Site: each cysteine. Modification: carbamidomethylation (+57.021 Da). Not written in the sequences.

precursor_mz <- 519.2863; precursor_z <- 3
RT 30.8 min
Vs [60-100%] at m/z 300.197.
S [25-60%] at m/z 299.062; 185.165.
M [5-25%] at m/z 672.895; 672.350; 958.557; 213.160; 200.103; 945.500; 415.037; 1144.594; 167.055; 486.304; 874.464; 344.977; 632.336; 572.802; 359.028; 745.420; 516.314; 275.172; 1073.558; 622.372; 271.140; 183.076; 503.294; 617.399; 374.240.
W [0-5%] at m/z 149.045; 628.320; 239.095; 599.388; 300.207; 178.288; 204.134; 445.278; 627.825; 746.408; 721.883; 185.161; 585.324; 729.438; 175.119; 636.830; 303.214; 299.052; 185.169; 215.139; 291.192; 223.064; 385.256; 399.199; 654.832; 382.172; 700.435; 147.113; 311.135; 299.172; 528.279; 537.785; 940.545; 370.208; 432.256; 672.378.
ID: IVAQAQAEIEAERK
Est. probability: 99%
Modifications: none | Calculated mass: 1554.8366 Da | Error: +0.3 ppm | Bond coverage: 13 of 13 | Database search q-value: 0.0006 | From protein: ATP synthase subunit b (atpF, P0ABA2) | Residues: 101-114
Peak annotations: y1 (147.11), a2 (185.17), b2 (213.16), internal-AQA (271.14), internal-VAQ (299.17), y2 (303.21), internal-VAQA (370.21), internal-AQAQ (399.20), y3 (432.26), y4 (503.29), y9-H2O++ (528.28), y10++ (572.80), y11-H2O++ (627.83), y11-NH3++ (628.32), y5 (632.34), y11++ (636.83), y12++ (672.35), y13++ (721.88), y6 (745.42), y7 (874.46), y8 (945.50), y9 (1073.56), y10 (1144.59)

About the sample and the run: The sample material stems from Escherichia coli. Conditions of this sample: run type: fraction series; strain: K12; material: affinity pull-down eluate from cell lysate; genotype: SPA-tagged rpoB; treatment: anti-FLAG pull-down, bait RpoB; extract: sulfo-SDA crosslinked tryptic peptides, peptide size exclusion fraction; fraction: SEC fraction 10. Digestion was done with trypsin. Recorded on Orbitrap Fusion Lumos.